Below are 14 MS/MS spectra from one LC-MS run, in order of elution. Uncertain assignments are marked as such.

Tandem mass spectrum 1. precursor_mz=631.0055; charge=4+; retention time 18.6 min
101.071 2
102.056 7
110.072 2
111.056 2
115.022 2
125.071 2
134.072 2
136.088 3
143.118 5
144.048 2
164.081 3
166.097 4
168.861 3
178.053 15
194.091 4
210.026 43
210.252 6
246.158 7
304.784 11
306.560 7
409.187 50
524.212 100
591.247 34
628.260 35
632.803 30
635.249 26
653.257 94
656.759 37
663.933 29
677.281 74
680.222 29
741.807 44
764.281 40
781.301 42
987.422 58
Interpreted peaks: 246.158 = y2; 409.187 = y3; 524.212 = y4; 653.257 = y5; 781.301 = y6; 987.422 = b9; 677.281 = b13 2+; 741.807 = b14 2+; 635.249 = y5-H2O; 764.281 = y6-NH3; 143.118 = a2; 101.071 = Imm-Q; 102.056 = Imm-E; 110.072 = Imm-H
Candidate sequences:
1. VAESAEREDHGGDEEEQEDM[Dioxidation]AR (35%)

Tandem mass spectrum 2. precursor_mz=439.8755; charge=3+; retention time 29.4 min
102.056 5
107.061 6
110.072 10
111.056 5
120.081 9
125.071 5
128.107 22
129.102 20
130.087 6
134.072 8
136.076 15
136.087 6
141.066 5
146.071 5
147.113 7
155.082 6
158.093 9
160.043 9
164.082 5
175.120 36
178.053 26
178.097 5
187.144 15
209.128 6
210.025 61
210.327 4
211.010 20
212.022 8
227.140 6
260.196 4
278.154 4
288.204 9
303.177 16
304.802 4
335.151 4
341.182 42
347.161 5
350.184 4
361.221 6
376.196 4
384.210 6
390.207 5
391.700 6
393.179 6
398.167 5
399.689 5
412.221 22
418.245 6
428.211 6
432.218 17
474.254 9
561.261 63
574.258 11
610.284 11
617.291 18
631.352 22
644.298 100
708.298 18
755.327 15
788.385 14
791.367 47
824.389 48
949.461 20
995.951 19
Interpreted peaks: 175.120 = y1; 303.177 = y2; 432.218 = y3; 561.261 = y4; 708.298 = y5; 227.140 = b2; 341.182 = b3; 412.221 = b4; 158.093 = y1-NH3; 644.298 = y5-CH4SO; 209.128 = b2-H2O; 128.107 = a1; 102.056 = Imm-E
Candidate sequences:
1. [Acetyl]-LANAPTM[Oxidation]EEQR (90%)

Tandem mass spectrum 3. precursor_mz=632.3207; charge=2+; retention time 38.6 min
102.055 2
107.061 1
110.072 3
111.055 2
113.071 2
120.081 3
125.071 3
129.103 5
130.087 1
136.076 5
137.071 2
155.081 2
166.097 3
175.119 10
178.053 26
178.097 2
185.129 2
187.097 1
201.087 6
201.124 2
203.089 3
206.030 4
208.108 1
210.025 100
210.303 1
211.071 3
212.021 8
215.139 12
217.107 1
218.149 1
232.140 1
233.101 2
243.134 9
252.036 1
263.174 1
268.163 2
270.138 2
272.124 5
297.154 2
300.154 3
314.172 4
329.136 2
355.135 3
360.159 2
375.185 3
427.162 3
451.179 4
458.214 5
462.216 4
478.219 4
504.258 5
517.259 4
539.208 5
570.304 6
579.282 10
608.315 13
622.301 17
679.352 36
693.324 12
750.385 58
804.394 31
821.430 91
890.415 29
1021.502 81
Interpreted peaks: 608.315 = y4; 679.352 = y5; 750.385 = y6; 821.430 = y7; 1021.502 = y9; 243.134 = b2; 314.172 = b3; 129.103 = y1-H2O; 130.087 = y1-NH3; 504.258 = y3-NH3; 804.394 = y7-NH3; 102.055 = a1; 215.139 = a2; 185.129 = internal LA; 201.087 = internal AE; 272.124 = internal AEA
Candidate sequences:
1. ELAEAAASW[Dioxidation]RK (85%)

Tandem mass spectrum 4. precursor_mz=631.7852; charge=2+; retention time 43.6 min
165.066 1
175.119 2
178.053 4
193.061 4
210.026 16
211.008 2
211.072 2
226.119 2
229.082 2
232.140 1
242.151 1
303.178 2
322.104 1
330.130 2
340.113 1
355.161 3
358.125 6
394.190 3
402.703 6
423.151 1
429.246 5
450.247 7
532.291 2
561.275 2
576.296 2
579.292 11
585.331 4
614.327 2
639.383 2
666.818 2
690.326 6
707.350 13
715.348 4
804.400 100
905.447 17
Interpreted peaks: 175.119 = y1; 232.140 = y2; 303.178 = y3; 450.247 = y4; 579.292 = y5; 707.350 = y6; 804.400 = y7; 402.703 = y7 2+; 905.447 = y8; 229.082 = b2; 358.125 = b3; 561.275 = y5-H2O; 690.326 = y6-NH3; 394.190 = y7-NH3 2+; 211.072 = b2-H2O; 340.113 = b3-H2O; 330.130 = a3; 226.119 = internal PQ; 355.161 = internal PQE
Candidate sequences:
1. [Acetyl]-EGETPQEFAGR (85%)

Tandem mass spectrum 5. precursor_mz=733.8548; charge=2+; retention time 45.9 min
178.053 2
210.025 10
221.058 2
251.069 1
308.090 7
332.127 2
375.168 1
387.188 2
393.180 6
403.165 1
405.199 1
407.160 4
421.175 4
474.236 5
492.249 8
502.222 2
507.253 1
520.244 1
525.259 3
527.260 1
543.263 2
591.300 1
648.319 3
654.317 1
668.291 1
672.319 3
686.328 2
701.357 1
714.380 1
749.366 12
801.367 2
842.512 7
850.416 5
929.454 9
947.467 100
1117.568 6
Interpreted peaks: 405.199 = y3; 591.300 = y5; 648.319 = y6; 749.366 = y7; 850.416 = y8; 947.467 = y9; 474.236 = y9 2+; 1117.568 = y11; 407.160 = b4; 520.244 = b5; 387.188 = y3-H2O; 929.454 = y9-H2O; 332.127 = b3-H2O; 492.249 = a5; 221.058 = internal M[Dioxidation]G; 251.069 = internal SM[Dioxidation]; 308.090 = internal SM[Dioxidation]G; 421.175 = internal SM[Dioxidation]GL
Candidate sequences:
1. VSM[Dioxidation]GLPTTGSVEEK (85%)

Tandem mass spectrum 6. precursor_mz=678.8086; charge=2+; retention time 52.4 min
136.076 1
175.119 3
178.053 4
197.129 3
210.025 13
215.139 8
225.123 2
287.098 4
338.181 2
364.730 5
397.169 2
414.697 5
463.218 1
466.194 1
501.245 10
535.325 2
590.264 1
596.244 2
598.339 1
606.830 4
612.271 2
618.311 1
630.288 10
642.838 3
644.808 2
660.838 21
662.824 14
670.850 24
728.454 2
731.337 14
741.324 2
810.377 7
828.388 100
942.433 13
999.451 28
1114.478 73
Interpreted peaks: 175.119 = y1; 338.181 = y2; 501.245 = y3; 630.288 = y4; 731.337 = y5; 828.388 = y6; 414.697 = y6 2+; 942.433 = y7; 999.451 = y8; 1114.478 = y9; 612.271 = y4-H2O; 810.377 = y6-H2O; 225.123 = b2-H2O; 397.169 = b4-H2O; 215.139 = a2; 287.098 = internal N[Deamidated]GN; 136.076 = Imm-Y
Candidate sequences:
1. ELN[Deamidated]GNPTEYYR (90%)

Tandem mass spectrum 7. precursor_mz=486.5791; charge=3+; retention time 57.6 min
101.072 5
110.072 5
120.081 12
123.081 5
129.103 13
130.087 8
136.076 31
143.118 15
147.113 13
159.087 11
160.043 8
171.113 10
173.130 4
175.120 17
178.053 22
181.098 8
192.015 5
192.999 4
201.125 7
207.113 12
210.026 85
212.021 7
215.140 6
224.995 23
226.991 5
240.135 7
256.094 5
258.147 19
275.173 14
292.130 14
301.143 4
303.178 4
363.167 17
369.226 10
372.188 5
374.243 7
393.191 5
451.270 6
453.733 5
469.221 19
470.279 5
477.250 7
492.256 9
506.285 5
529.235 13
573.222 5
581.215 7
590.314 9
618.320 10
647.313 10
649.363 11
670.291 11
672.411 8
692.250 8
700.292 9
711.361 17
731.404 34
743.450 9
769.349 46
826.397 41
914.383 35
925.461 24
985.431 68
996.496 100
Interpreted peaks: 147.113 = y1; 275.173 = y2; 374.243 = y3; 590.314 = y5; 826.397 = y7; 925.461 = y8; 996.496 = y9; 171.113 = b2; 769.349 = b7; 129.103 = y1-H2O; 130.087 = y1-NH3; 258.147 = y2-NH3; 143.118 = a2; 363.167 = internal AYQ; 101.072 = Imm-Q; 136.076 = Imm-Y
Candidate sequences:
1. VAYQAVDVTDVQK plus a sodium ion in place of a proton (+21.982 Da), site not determined (90%)

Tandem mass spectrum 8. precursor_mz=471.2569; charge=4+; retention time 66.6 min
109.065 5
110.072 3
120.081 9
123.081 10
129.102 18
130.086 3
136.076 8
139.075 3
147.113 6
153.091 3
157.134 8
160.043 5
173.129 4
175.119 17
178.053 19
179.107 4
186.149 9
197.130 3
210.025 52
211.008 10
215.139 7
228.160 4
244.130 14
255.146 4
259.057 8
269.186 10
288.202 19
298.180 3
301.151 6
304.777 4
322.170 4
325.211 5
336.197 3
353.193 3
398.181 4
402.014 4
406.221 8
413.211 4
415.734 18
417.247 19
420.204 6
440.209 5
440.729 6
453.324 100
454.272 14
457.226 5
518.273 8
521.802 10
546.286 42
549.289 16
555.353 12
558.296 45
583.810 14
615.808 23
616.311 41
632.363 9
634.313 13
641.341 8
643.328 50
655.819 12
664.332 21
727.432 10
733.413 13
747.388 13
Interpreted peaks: 175.119 = y1; 288.202 = y2; 417.247 = y3; 546.286 = y4; 558.296 = y9 2+; 615.808 = y10 2+; 664.332 = y11 2+; 555.353 = b5; 583.810 = b10 2+; 549.289 = y9-H2O 2+; 655.819 = y11-NH3 2+; 157.134 = a2
Candidate sequences:
1. AIKLEPN[Deamidated]NREVAEELR (95%)

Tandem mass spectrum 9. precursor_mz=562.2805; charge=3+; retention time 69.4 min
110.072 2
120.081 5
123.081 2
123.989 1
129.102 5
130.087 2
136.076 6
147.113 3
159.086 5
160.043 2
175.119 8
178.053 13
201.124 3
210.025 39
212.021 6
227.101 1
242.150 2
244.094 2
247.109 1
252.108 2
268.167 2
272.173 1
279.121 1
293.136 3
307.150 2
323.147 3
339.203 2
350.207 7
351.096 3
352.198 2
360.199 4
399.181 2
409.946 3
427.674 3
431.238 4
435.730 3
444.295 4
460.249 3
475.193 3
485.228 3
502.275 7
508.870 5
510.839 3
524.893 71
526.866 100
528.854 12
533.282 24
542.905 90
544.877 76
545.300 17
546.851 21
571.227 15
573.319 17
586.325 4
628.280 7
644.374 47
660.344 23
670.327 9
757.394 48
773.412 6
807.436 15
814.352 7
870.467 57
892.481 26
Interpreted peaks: 175.119 = y1; 360.199 = y4; 431.238 = y5; 502.275 = y6; 573.319 = y7; 660.344 = y8; 757.394 = y9; 870.467 = y10; 352.198 = b3; 628.280 = b5; 814.352 = b6; 110.072 = Imm-H
Candidate sequences:
1. TLHM[Oxidation]EWLPSAAAAGGR isolated at M+1 (98%)

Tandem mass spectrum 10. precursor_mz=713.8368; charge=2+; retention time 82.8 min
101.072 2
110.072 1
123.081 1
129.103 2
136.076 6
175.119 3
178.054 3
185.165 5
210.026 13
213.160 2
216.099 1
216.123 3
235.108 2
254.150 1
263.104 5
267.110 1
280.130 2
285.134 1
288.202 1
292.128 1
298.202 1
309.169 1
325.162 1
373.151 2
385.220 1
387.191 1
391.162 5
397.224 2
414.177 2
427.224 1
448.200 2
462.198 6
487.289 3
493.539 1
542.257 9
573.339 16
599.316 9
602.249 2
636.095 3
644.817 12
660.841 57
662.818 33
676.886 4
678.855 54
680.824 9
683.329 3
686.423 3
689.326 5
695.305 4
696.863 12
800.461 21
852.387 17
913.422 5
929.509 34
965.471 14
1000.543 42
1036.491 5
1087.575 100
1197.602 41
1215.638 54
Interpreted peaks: 542.257 = y4; 689.326 = y5; 852.387 = y6; 965.471 = y7; 263.104 = b2; 391.162 = b3; 462.198 = b4; 129.103 = y1-H2O; 387.191 = y3-H2O; 373.151 = b3-H2O; 235.108 = a2; 101.072 = Imm-Q; 110.072 = Imm-H; 136.076 = Imm-Y
Candidate sequences:
1. [Formyl]-AYQAIYFHEEK (25%)

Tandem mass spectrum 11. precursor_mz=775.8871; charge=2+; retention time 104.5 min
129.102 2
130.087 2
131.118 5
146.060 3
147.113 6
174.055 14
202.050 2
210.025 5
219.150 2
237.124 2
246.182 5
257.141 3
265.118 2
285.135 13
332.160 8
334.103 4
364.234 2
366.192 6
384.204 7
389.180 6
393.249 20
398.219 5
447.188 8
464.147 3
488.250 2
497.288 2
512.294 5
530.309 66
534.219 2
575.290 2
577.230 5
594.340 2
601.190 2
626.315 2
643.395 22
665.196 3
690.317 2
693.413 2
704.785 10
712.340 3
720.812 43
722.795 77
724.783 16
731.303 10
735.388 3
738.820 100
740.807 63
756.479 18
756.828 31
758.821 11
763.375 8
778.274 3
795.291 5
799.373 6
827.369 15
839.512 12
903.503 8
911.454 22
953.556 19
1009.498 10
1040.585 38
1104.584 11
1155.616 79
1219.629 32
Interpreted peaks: 147.113 = y1; 246.182 = y2; 393.249 = y3; 530.309 = y4; 643.395 = y5; 756.479 = y6; 1104.584 = y9; 332.160 = b2; 447.188 = b3; 534.219 = b4; 795.291 = b6; 129.102 = y1-H2O; 130.087 = y1-NH3; 512.294 = y4-H2O; 839.512 = y7-CH4SO; 953.556 = y8-CH4SO; 1040.585 = y9-CH4SO; 1155.616 = y10-CH4SO; 731.303 = b6-CH4SO; 778.274 = b6-NH3; 364.234 = internal LIH; 384.204 = internal HFV; 398.219 = internal IHF; 464.147 = internal DSNM[Oxidation]; 488.250 = internal NM[Oxidation]LI; 497.288 = internal IHFV
Candidate sequences:
1. LW[Dioxidation]DSNM[Oxidation]LIHFVK (90%)

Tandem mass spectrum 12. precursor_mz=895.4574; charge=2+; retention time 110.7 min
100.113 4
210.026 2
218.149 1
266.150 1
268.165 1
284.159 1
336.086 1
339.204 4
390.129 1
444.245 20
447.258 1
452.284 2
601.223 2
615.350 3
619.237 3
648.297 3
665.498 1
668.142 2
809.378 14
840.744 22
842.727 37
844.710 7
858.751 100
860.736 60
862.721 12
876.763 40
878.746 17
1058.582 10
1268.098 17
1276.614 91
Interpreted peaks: 218.149 = y2; 444.245 = y4; 1058.582 = y10; 336.086 = b3; 619.237 = b6; 601.223 = b6-H2O
Candidate sequences:
1. GM[Dioxidation]DPSVLYPAVAIPEAK (35%)

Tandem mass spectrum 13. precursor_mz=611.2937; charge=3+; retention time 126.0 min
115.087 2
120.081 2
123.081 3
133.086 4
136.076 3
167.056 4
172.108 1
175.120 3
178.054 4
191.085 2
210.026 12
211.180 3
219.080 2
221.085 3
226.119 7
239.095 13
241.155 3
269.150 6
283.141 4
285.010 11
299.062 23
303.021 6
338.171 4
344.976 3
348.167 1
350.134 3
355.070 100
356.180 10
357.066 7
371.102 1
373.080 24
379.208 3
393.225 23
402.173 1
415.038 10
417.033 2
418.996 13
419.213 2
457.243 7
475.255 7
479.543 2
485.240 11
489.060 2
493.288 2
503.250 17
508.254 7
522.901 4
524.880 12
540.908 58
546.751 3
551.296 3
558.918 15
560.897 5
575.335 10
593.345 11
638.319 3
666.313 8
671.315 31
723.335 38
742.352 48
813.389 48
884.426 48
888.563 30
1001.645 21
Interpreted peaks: 175.120 = y1; 393.225 = y3; 508.254 = y4; 671.315 = y5; 742.352 = y6; 813.389 = y7; 884.426 = y8; 269.150 = b2; 356.180 = b3; 503.250 = b4; 666.313 = b5; 723.335 = b6; 338.171 = b3-H2O; 485.240 = b4-H2O; 241.155 = a2; 475.255 = a4; 638.319 = a5; 226.119 = internal PQ; 283.141 = internal GPQ; 350.134 = internal AYD; 120.081 = Imm-F; 136.076 = Imm-Y
Candidate sequences:
1. [Delta:H(2)C(2)]-LESFYGPQAAAYDAFR (90%)

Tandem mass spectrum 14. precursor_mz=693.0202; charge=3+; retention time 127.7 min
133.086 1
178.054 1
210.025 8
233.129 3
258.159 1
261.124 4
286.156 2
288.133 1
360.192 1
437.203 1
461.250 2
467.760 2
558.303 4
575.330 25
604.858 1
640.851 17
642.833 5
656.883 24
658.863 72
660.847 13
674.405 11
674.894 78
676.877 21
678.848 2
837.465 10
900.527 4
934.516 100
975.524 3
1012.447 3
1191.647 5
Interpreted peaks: 575.330 = y4; 674.405 = y5; 837.465 = y6; 934.516 = y7; 467.760 = y7 2+; 1191.647 = y10; 286.156 = b2; 461.250 = y3-NH3; 558.303 = y4-NH3; 1012.447 = b9-H2O; 258.159 = a2; 360.192 = internal PYV
Candidate sequences:
1. VWEQNTQGSIPYVPW[Trp->Kynurenin]LR (40%)

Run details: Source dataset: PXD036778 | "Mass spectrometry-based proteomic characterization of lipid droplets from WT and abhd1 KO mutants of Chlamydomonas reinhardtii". The sample was obtained from Chlamydomonas reinhardtii. Digestion of the proteins employed trypsin. Acquisition instrument: Q Exactive HF.